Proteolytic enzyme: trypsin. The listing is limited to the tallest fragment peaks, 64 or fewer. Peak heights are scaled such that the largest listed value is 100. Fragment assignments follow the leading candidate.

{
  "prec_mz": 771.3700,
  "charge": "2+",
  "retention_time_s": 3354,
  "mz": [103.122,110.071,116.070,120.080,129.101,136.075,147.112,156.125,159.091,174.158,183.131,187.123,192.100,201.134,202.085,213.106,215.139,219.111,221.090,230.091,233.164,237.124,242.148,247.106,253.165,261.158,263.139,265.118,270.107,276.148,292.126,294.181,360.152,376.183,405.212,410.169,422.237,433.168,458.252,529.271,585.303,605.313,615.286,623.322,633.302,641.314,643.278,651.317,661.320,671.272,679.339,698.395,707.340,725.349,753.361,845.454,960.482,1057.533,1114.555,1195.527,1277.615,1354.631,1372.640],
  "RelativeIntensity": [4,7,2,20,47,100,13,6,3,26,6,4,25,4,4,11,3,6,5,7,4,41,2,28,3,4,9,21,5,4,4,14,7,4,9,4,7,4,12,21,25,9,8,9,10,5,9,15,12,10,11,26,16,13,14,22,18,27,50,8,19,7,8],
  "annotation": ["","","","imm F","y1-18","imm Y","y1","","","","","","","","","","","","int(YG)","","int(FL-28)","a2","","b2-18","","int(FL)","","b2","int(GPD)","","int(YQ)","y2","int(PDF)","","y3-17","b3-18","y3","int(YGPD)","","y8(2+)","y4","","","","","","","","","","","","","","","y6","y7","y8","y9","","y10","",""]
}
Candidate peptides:
  YTYGPDFLYQFK [99%]
Theoretical neutral mass: 1540.7238 Da
Intensity explained: 60%
Observed mass: 1540.725 Da